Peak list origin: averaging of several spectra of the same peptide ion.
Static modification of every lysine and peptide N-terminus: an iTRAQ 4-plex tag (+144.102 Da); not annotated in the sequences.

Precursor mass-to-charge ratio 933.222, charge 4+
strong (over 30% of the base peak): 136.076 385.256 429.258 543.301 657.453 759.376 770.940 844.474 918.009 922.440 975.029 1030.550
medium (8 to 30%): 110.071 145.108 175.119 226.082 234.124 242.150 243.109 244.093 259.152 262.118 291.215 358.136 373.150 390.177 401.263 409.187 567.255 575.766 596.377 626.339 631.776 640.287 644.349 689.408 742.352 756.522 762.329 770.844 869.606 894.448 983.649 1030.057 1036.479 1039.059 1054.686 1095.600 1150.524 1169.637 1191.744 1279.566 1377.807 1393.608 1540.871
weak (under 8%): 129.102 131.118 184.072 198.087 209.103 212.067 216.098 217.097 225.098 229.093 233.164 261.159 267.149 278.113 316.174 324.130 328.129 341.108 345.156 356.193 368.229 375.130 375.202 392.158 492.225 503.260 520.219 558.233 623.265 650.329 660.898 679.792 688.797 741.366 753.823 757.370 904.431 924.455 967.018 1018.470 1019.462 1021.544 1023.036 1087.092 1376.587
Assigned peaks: imm. H 110.071 | imm. Y 136.076 | tag ion 145.108 | y1 175.119 | int. NT-H2O 198.087 | int. HA 209.103 | int. NT 216.098 | int. NE-H2O 226.082 | int. NN 229.093 | int. FL-CO 233.164 | int. NF-CO 234.124 | int. LQ 242.150 | int. QN 243.109 | int. NE 244.093 | b1 259.152 | int. FL 261.159 | int. NF 262.118 | int. YN 278.113 | b2 316.174 | int. GEH 324.130 | int. LQN 356.193 | int. NNE 358.136 | y3-NH3 368.229 | int. NFL 375.202 | y3 385.256 | int. QNF 390.177 | int. YNN 392.158 | a3 401.263 | int. NFF 409.187 | b3 429.258 | int. NFLQ 503.260 | b4 543.301 | y9 2+ 596.377 | b5-H2O 626.339 | b5 644.349 | y4 657.453 | y10 2+ 660.898 | y11 2+ 689.408 | b6-H2O 741.366 | b6-NH3 742.352 | y5 756.522 | b6 759.376 | y12 2+ 770.940 | y13 2+ 844.474 | y6 869.606 | a7 894.448 | b7-H2O 904.431 | y14 2+ 918.009 | b7 922.440 | y15 2+ 975.029 | y7 983.649 | b8-H2O 1018.470 | b8-NH3 1019.462 | y16-H2O 2+ 1030.057 | y16-NH3 2+ 1030.550 | b8 1036.479 | y16 2+ 1039.059 | y8 1054.686 | y17-NH3 2+ 1087.092 | y17 2+ 1095.600 | b9 1150.524 | y9 1191.744 | b10 1279.566 | b11-NH3 1376.587 | y11 1377.807 | b11 1393.608 | y12 1540.871
Likeliest peptide: NGLNTDYNNENFLQNFFYGEHANLVKPLR [99%]
Mods: only the fixed ones
Chemical formula: C163[13C]6H249N45[15N]2O49
Calculated monoisotopic mass: 3728.8579 Da
Backbone bonds with an ion: 27 of 28

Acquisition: The sample under study is from Plasmodium falciparum. For these spectra the fragmentation method was HCD.